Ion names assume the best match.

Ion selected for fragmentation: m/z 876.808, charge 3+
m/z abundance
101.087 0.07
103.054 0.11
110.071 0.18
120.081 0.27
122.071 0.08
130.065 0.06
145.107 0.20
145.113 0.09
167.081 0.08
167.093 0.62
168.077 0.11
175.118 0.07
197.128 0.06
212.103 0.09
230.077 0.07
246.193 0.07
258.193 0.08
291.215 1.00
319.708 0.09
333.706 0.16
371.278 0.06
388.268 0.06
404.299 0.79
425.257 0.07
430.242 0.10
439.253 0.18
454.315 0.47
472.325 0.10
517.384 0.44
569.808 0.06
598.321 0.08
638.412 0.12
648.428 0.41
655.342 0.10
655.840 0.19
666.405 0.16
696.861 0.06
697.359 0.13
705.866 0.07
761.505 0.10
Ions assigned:
- 291.215: y1
- 404.299: y2
- 517.384: y3
- 648.428: y4
- 761.505: y5
- 258.193: b1
- 371.278: b2
- 472.325: b3
- 666.405: b4
- 333.706: b4^2
- 439.253: b6^2
- 569.808: b8^2
- 598.321: b9^2
- 655.342: b10^2
- 705.866: b11^2
- 454.315: b3-H2O
- 696.861: b11-H2O^2
- 697.359: b11-NH3^2
- 638.412: a4
- 212.103: int(PN)
- 230.077: int(DN)
- 110.071: H immonium
- 120.081: F immonium
Peptide matches:
* [iTRAQ4plex]-IITH[Carbamidomethyl]PNFNGNTLDNDIMLIK[iTRAQ4plex]: probable
Modifications: an iTRAQ 4-plex tag on the N-terminus, carbamidomethylation on H4 and an iTRAQ 4-plex tag on K20
Chemical formula: C111[13C]6H190N30[15N]2O34S
Theoretical neutral mass: 2627.3985 Da
Source protein: Trypsin (P00761)
Protein's organism: Sus scrofa
Residues the ladder does not order: P5-N6, F7-N8, L12-D15

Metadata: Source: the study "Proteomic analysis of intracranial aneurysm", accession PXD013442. The biological material was derived from Homo sapiens. The sample: material: brain vessel tissue; groups in itraq mix: control and three intracranial aneurysm subgroups (pooled). Proteins were cut into peptides with trypsin. For these measurements the instrument was LTQ Orbitrap and fragmentation was done by HCD.